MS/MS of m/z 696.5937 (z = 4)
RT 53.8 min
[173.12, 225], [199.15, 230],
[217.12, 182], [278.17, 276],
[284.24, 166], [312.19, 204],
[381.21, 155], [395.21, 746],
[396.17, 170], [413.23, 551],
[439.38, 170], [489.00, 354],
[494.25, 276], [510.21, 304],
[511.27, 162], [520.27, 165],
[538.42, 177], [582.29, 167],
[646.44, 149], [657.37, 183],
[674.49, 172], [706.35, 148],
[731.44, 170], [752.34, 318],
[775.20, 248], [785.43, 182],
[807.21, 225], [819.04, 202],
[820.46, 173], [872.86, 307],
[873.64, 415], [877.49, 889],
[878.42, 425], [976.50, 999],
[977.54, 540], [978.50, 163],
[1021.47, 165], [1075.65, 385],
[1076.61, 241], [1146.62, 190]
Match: ESITVGWHEPVSNGGSAVVGYHLEMK (confident, 99%)
Calculated mass: 2782.3385 Da | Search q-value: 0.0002 | From protein: Titin (TTN, Q8WZ42) | Species: Homo sapiens
Ion assignments: b2-H2O 199.15, b2 217.12, y2 278.17, b3-H2O 312.19, b4-H2O 413.23, y7(2+) 439.38, y8(2+) 489.00, y4 520.27, y9(2+) 538.42, y17(3+) 582.29, y5 657.37, y13(2+) 674.49, y14(2+) 731.44, y21(3+) 752.34, y15(2+) 775.20, y22(3+) 785.43, y23(3+) 819.04, y6 820.46, y17(2+) 872.86, y7 877.49, y7 13C 878.42, y8 976.50, y8 13C 977.54, b9-H2O 1021.47, y9 1075.65, y9 13C 1076.61, y10 1146.62

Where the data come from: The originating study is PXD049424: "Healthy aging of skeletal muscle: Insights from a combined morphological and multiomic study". Source species: Homo sapiens. Sample conditions: material: skeletal muscle biopsy; clinical group: healthy (no neuromuscular disorder); extract: whole tissue protein lysate, tryptic digest. Protease: trypsin. These are HCD spectra acquired on Orbitrap Fusion Lumos. Fragments were measured at unit resolution, so match them within 0.5 m/z.